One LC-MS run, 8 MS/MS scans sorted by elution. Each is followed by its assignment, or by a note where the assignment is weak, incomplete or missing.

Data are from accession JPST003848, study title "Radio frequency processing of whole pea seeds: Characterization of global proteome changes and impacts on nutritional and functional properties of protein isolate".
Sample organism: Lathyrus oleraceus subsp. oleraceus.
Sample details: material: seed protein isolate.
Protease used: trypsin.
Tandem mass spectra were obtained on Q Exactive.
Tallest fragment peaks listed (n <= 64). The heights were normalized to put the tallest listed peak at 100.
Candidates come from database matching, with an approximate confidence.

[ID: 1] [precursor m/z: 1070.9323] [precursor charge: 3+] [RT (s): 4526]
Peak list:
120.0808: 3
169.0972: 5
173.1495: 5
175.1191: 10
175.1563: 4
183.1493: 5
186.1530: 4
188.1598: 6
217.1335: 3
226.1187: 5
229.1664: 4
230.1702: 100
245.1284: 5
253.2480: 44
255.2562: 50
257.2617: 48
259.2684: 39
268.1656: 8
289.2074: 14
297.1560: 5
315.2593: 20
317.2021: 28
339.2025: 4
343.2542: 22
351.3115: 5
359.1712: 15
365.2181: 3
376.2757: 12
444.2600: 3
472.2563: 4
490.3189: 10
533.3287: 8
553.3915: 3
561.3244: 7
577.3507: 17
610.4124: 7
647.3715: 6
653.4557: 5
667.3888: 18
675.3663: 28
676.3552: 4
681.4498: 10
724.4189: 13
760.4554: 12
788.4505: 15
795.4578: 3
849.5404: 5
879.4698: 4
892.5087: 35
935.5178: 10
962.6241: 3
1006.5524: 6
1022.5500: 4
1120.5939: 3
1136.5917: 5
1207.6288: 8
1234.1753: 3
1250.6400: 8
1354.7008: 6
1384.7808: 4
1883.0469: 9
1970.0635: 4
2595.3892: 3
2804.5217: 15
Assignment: [+229.1629]-LPLGAPALM[+15.9949]MSPQAVSPGLVRPDLLHER (0.45) / [+229.1629]-LPLGAPALMM[+15.9949]SPQAVSPGLVRPDLLHER (0.40)
Ions assigned (best match): 230.1702 -> cleaved tag, 343.2542 -> b1+, 315.2593 -> a1+, 667.3888 -> y5+, 2804.5217 -> y27-CH4SO+, 175.1191 -> y1+, 681.4498 -> b5+, 610.4124 -> b4+, 653.4557 -> a5+, 849.5404 -> b7+, 879.4698 -> y7+, 1384.7808 -> y12-NH3+, 962.6241 -> b8+, 553.3915 -> b3+
Likely interfering peptide: [+229.1629]-SPFNIFSNNPAFSNK[+229.1629], charge 2, m/z 1071.57; its peaks: 376.2757 -> y1+, 490.3189 -> y2+, 561.3244 -> b3+, 577.3507 -> y3+, 675.3663 -> b4+, 724.4189 -> y4+, 788.4505 -> b5+, 795.4578 -> y5+, 892.5087 -> y6+, 935.5178 -> b6+, 1006.5524 -> y7+, 1022.5500 -> b7+, 1120.5939 -> y8+, 1136.5917 -> b8+, 1207.6288 -> y9+, 1250.6400 -> b9+, 1354.7008 -> y10+

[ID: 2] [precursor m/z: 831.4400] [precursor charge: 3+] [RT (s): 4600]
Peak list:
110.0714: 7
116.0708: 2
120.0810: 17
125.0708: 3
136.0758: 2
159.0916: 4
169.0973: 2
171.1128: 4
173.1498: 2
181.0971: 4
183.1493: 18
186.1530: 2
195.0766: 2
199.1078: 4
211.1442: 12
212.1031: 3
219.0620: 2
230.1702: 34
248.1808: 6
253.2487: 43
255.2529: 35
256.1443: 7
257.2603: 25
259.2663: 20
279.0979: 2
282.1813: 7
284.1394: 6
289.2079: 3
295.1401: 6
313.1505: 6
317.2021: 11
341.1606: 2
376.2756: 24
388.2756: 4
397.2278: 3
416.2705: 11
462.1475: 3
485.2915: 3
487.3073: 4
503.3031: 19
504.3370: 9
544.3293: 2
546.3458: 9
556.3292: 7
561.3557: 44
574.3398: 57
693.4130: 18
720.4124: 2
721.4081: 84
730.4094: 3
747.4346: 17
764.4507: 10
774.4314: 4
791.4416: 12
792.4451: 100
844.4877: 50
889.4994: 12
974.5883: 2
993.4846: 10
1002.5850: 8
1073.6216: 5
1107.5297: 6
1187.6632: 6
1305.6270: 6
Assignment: [+229.1629]-SVSAFAPIANPTNC[+45.9877]PWGQK[+229.1629] (0.90)
Ions assigned: 792.4451 -> b6+, 721.4081 -> b5+, 574.3398 -> b4+, 844.4877 -> y5+, 561.3557 -> y3+, 230.1702 -> cleaved tag, 376.2756 -> y1+, 503.3031 -> b3+, 693.4130 -> a5+, 183.1493 -> internal PI-CO, 120.0810 -> immonium F, 747.4346 -> y4+, 889.4994 -> b7+, 211.1442 -> internal PI, 317.2021 -> b1+, 416.2705 -> b2+, 993.4846 -> y6+, 764.4507 -> a6+, 504.3370 -> y2+, 546.3458 -> a4+, 1002.5850 -> b8+, 282.1813 -> internal API, 556.3292 -> b4-H2O+, 256.1443 -> internal PW-CO, 313.1505 -> internal NPT, 295.1401 -> internal NPT-H2O, 284.1394 -> internal PW, 1107.5297 -> y7+, 1305.6270 -> y9+, 1187.6632 -> b10+, 1073.6216 -> b9+, 171.1128 -> internal PT-CO, 159.0916 -> immonium W, 388.2756 -> a2+, 487.3073 -> y2-NH3+, 199.1078 -> internal PT, 774.4314 -> b6-H2O+, 181.0971 -> internal PT-H2O, 730.4094 -> y4-NH3+, 485.2915 -> b3-H2O+, 462.1475 -> internal PTNC[+45.9877], 289.2079 -> a1+, 212.1031 -> internal NP, 341.1606 -> internal PWG, 544.3293 -> y3-NH3+, 169.0973 -> internal AP, 974.5883 -> a8+

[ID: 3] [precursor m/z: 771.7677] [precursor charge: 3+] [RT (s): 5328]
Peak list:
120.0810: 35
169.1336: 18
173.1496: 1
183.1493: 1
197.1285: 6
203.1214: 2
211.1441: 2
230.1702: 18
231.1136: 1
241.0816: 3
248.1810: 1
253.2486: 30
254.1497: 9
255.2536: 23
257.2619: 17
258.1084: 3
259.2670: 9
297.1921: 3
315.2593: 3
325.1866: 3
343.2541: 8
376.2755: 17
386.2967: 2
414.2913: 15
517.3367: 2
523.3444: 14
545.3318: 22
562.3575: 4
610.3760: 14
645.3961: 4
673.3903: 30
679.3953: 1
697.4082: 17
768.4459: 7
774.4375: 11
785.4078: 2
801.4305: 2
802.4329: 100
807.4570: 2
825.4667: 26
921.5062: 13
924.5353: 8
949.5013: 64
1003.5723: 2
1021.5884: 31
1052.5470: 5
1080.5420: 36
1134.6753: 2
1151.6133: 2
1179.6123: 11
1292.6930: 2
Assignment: [+229.1629]-LAMQEFMVLPVGASSFK[+229.1629] (0.99)
Ions assigned: 802.4329 -> b5+, 949.5013 -> b6+, 1080.5420 -> b7+, 120.0810 -> immonium F, 1021.5884 -> y8+, 673.3903 -> b4+, 825.4667 -> y6+, 545.3318 -> b3+, 230.1702 -> cleaved tag, 169.1336 -> internal PV-CO, 697.4082 -> y4+, 376.2755 -> y1+, 414.2913 -> b2+, 523.3444 -> y2+, 610.3760 -> y3+, 921.5062 -> a6+, 1179.6123 -> b8+, 774.4375 -> a5+, 254.1497 -> internal PVG, 924.5353 -> y7+, 343.2541 -> b1+, 768.4459 -> y5+, 197.1285 -> internal PV, 1052.5470 -> a7+, 645.3961 -> a4+, 315.2593 -> a1+, 325.1866 -> internal PVGA, 258.1084 -> internal QE, 1151.6133 -> a8+, 1003.5723 -> y8-H2O+, 211.1441 -> internal LP, 785.4078 -> b5-NH3+, 1292.6930 -> b9+, 1134.6753 -> y9+, 807.4570 -> y6-H2O+, 386.2967 -> a2+, 517.3367 -> a3+, 679.3953 -> y4-H2O+, 183.1493 -> internal LP-CO

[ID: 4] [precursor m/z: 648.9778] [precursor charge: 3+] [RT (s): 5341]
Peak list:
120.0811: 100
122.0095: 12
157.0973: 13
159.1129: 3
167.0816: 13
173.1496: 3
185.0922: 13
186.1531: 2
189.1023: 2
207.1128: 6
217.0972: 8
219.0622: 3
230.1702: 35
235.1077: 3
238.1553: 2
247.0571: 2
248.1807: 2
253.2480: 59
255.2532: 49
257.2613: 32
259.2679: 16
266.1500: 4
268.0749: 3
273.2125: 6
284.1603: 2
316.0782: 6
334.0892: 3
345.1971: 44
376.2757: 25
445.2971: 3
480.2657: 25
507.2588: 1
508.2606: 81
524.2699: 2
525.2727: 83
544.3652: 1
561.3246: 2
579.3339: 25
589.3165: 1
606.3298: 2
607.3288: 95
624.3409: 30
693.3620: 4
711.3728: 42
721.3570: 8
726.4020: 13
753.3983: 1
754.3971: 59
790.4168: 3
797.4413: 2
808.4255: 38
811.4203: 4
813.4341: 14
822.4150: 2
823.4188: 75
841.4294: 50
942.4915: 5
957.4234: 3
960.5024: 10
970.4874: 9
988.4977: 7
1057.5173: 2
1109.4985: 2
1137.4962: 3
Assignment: [+229.1629]-DYVFSFC[+45.9877]PSVC[+45.9877]K[+229.1629] (0.90)
Ions assigned: 120.0811 -> immonium F, 607.3288 -> b3+, 525.2727 -> y2+, 508.2606 -> b2+, 823.4188 -> b5-H2O+, 754.3971 -> b4+, 841.4294 -> b5+, 345.1971 -> b1+, 711.3728 -> y4+, 808.4255 -> y5+, 230.1702 -> cleaved tag, 624.3409 -> y3+, 376.2757 -> y1+, 480.2657 -> a2+, 579.3339 -> a3+, 813.4341 -> a5+, 167.0816 -> internal PS-H2O, 185.0922 -> internal PS, 157.0973 -> internal PS-CO, 726.4020 -> a4+, 960.5024 -> a6+, 970.4874 -> b6-H2O+, 217.0972 -> internal FS-H2O, 988.4977 -> b6+, 207.1128 -> internal FS-CO, 316.0782 -> internal C[+45.9877]PS-H2O, 693.3620 -> y4-H2O+, 266.1500 -> internal PSV-H2O, 219.0622 -> internal C[+45.9877]P-CO, 1137.4962 -> b7+, 235.1077 -> internal FS, 957.4234 -> y6+, 790.4168 -> y5-H2O+, 334.0892 -> internal C[+45.9877]PS, 247.0571 -> internal C[+45.9877]P, 606.3298 -> y3-H2O+, 284.1603 -> internal PSV, 1109.4985 -> a7+, 507.2588 -> y2-H2O+, 589.3165 -> b3-H2O+

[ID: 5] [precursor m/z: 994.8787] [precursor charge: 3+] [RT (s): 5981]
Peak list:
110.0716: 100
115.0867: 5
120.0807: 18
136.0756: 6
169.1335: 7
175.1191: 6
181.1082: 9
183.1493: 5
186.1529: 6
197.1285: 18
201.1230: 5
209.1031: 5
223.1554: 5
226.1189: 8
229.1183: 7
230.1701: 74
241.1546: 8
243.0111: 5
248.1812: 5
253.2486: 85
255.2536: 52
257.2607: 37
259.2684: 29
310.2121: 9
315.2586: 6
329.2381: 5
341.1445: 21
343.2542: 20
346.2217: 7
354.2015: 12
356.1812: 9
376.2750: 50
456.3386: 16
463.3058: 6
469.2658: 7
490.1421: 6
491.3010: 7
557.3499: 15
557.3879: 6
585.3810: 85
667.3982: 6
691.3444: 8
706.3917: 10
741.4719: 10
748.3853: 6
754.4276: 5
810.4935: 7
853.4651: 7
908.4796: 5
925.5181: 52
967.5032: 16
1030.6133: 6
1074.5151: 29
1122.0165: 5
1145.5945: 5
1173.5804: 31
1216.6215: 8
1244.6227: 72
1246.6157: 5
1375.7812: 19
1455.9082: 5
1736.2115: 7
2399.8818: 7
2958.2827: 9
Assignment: [+229.1629]-LLEPQDC[+45.9877]VAHILPVIVNFSQDK[+229.1629] (0.90)
Ions assigned: 110.0716 -> immonium H, 585.3810 -> b3+, 230.1701 -> cleaved tag, 1244.6227 -> b9+, 925.5181 -> b6+, 376.2750 -> y1+, 1173.5804 -> b8+, 1074.5151 -> b7+, 341.1445 -> internal PQD, 343.2542 -> b1+, 1375.7812 -> y10+, 197.1285 -> internal PV, 120.0807 -> immonium F, 967.5032 -> y6+, 456.3386 -> b2+, 706.3917 -> y4+, 310.2121 -> internal LPV, 181.1082 -> internal AH-CO, 226.1189 -> internal PQ, 691.3444 -> b10++, 1216.6215 -> a9+, 491.3010 -> y2+, 810.4935 -> b5+, 853.4651 -> y5+, 169.1335 -> internal PV-CO, 315.2586 -> a1+, 490.1421 -> internal PQDC[+45.9877], 557.3879 -> a3+, 209.1031 -> internal AH, 1145.5945 -> a8+

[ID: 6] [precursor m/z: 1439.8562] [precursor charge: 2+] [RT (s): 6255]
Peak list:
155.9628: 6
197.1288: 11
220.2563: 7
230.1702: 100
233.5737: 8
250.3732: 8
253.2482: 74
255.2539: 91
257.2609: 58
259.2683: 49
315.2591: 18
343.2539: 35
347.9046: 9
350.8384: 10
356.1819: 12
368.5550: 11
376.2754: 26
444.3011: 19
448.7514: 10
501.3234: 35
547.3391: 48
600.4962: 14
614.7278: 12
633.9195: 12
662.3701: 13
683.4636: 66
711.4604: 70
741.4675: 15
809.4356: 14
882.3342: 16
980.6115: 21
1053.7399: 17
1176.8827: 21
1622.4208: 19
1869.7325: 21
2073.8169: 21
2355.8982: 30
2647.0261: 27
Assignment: [+229.1629]-LTGPLPATLPSLPVISGIIFDGNK[+229.1629] (0.90)
Ions assigned: 230.1702 -> cleaved tag, 711.4604 -> b5+, 683.4636 -> a5+, 547.3391 -> y3+, 343.2539 -> b1+, 501.3234 -> b3+, 376.2754 -> y1+, 444.3011 -> b2+, 315.2591 -> a1+, 809.4356 -> y5+, 662.3701 -> y4+

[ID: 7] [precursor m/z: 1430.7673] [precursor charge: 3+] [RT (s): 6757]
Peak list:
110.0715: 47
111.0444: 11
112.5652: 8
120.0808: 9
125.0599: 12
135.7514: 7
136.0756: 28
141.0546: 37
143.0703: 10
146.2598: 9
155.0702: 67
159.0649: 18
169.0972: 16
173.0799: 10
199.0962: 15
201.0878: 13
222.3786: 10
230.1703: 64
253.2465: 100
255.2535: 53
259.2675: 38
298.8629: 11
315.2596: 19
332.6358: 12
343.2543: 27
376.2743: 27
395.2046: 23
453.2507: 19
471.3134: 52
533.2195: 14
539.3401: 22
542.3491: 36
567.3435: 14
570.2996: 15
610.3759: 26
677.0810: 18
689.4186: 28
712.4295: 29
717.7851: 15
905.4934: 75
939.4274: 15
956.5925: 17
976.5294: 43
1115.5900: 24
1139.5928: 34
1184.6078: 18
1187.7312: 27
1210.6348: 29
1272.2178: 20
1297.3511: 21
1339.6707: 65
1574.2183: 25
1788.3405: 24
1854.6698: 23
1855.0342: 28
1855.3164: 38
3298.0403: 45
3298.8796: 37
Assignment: [+229.1629]-LQAFTDAYAELTPALSGLHVLVETYFADLTAEAYK[+229.1629] (0.90)
Ions assigned: 905.4934 -> b6+, 1339.6707 -> b10+, 230.1703 -> cleaved tag, 471.3134 -> b2+, 110.0715 -> immonium H, 976.5294 -> b7+, 542.3491 -> b3+, 1139.5928 -> b8+, 1210.6348 -> b9+, 136.0756 -> immonium Y, 689.4186 -> b4+, 376.2743 -> y1+, 343.2543 -> b1+, 610.3759 -> y3+, 395.2046 -> internal SGLH, 539.3401 -> y2+, 315.2596 -> a1+, 120.0808 -> immonium F

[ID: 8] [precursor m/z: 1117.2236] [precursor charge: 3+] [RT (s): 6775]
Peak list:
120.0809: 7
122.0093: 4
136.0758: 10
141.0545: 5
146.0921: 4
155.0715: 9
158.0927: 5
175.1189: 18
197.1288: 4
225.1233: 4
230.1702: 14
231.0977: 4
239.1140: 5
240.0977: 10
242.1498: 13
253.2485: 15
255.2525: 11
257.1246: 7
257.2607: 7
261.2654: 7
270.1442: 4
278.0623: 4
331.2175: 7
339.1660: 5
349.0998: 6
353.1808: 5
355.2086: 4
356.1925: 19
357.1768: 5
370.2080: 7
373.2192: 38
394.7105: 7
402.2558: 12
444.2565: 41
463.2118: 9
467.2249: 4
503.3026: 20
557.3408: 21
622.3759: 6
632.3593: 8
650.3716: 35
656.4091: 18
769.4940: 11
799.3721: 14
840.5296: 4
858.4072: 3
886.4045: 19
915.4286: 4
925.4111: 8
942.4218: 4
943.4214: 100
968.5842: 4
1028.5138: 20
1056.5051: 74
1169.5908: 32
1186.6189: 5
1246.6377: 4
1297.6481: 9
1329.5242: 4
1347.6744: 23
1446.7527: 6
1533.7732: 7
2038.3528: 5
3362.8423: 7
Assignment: [+229.1629]-TATFC[+45.9877]SGILQQLDYSVTEC[+45.9877]QALVLAPTR (0.90)
Ions assigned: 943.4214 -> b7+, 1056.5051 -> b8+, 444.2565 -> y4+, 373.2192 -> y3+, 650.3716 -> b4+, 1169.5908 -> b9+, 1347.6744 -> y12+, 557.3408 -> y5+, 503.3026 -> b3+, 1028.5138 -> a8+, 886.4045 -> b6+, 356.1925 -> y3-NH3+, 175.1189 -> y1+, 656.4091 -> y6+, 799.3721 -> b5+, 230.1702 -> cleaved tag, 242.1498 -> internal LQ, 402.2558 -> b2+, 769.4940 -> y7+, 136.0758 -> immonium Y, 1297.6481 -> b10+, 632.3593 -> b4-H2O+, 925.4111 -> b7-H2O+, 370.2080 -> internal LQQ, 331.2175 -> b1+, 257.1246 -> internal QQ, 1533.7732 -> y14+, 120.0809 -> immonium F, 622.3759 -> a4+, 349.0998 -> internal C[+45.9877]QA, 1446.7527 -> y13+, 357.1768 -> internal QLD, 158.0927 -> y1-NH3+, 840.5296 -> y8+, 915.4286 -> a7+, 231.0977 -> internal TE, 355.2086 -> y3-H2O+, 270.1442 -> internal APT, 1246.6377 -> y11+, 968.5842 -> y9+, 278.0623 -> internal C[+45.9877]Q, 858.4072 -> a6+